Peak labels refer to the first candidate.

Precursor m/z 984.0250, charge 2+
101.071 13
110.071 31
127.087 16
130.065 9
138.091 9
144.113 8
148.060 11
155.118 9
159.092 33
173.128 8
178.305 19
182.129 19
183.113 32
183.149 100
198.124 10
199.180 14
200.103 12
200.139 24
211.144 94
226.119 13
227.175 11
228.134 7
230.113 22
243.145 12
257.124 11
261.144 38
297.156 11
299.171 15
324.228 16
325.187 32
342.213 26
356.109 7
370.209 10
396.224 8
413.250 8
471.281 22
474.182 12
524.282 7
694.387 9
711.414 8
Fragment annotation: y1 148.060, y2 261.144, y4 471.281, b2 243.145, b3 342.213, b4 413.250, b7 711.414, b2-NH3 226.119, b3-NH3 325.187, b4-NH3 396.224, b5-NH3 524.282, b7-NH3 694.387, a1 144.113, int(AQG) 257.124, int(AQP) 297.156, int(VAQ) 299.171, int(PLL) 324.228, int(AVAQ) 370.209, int(TQED) 474.182, imm Q 101.071
Possible sequences:
1. K[Carbamyl]AVAQGLITQEDAQPLLE, 0.40
2. something unlisted, 0.60
Neutral mass: 1966.035 Da

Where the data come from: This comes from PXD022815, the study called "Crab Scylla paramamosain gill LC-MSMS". The sample originates from Scylla paramamosain. The protease used was trypsin. Mass spectrometer Orbitrap Fusion Lumos, fragmentation HCD.